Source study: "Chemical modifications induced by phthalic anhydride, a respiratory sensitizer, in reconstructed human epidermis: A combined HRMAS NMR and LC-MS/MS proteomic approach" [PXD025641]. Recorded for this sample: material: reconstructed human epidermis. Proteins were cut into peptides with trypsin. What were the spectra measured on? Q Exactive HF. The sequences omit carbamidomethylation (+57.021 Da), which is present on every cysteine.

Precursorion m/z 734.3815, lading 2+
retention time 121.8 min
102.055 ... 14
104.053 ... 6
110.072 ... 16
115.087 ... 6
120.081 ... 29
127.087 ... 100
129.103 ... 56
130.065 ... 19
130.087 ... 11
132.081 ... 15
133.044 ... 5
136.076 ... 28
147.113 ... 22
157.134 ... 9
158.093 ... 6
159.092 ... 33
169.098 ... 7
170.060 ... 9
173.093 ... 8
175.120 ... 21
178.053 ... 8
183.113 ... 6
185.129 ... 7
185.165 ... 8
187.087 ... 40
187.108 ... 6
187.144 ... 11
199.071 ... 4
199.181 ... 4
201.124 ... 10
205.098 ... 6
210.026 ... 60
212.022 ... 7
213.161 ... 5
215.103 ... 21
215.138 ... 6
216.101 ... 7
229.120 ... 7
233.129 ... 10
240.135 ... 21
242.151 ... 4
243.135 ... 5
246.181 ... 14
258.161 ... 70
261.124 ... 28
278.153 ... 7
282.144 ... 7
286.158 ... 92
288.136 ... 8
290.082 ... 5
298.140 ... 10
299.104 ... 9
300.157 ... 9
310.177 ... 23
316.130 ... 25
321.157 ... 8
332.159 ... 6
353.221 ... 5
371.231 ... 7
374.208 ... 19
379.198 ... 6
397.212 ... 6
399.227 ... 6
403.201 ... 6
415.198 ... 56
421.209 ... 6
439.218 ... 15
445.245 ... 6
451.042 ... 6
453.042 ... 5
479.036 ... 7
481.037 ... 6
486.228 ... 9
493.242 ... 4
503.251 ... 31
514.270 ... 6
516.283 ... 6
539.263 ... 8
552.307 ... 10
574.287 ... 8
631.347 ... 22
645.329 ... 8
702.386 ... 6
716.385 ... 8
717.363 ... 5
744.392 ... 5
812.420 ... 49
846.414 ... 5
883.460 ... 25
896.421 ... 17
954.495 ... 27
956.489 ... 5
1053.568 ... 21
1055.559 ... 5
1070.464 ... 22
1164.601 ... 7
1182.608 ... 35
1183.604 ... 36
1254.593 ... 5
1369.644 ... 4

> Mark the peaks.
y2 +KY 310.177 | y3 +E 439.218 | y4 +I 552.307 | y6 +PY 812.420 | y7 +A 883.460 | y8 +A 954.495 | y9 +V 1053.568 | y10 +E 1182.608 | b2 +VW 286.158 | b3 +E 415.198 | b4 +V 514.270 | y3-H2O 421.209 | y10-H2O 1164.601 | a2 258.161 | int(AAP) 240.135 | int(VAA) 242.151 | int(EVA-H2O) 282.144 | int(EVA) 300.157 | int(APY) 332.159 | int(IEK-H2O) 353.221 | int(IEK) 371.231 | int(PYI) 374.208 | int(AAPY) 403.201 | int(APYI) 445.245 | int(PYIE) 503.251 | int(PYIEK) 631.347 | E immonium 102.055 | Y immonium 136.076 | W immonium 159.092 | y10 isotope 1183.604

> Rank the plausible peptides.
VWEVAAPYIEKY
Estimated confidence: 0.99

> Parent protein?
Histidine ammonia-lyase (HAL, P42357), residues 612 to 623.

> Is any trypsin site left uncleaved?
1, C-terminal to K11.